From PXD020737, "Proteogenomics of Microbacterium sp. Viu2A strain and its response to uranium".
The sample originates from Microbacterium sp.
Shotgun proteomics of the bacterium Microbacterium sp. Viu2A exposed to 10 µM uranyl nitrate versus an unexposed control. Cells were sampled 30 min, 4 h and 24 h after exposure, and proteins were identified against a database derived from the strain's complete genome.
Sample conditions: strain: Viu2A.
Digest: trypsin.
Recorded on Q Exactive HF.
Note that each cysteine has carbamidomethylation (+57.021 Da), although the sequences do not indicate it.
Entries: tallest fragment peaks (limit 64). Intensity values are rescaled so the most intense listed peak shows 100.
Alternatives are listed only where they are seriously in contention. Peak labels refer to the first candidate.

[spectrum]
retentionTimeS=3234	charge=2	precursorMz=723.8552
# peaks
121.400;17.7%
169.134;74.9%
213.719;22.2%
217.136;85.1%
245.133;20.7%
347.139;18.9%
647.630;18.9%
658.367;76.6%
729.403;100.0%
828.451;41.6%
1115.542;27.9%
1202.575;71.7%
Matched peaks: 658.37 -> y7, 729.40 -> y8 +A, 1115.54 -> y12, 1202.58 -> y13 +S, 245.13 -> b2 +LM, 217.14 -> a2
Top candidate: LMSDGDVAGGINAAR, fairly high
Elemental formula: C58H99N19O22S
Error: +1.8 ppm
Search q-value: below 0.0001
Order not shown by the fragments: L1-M2, D4-V7, G9-R15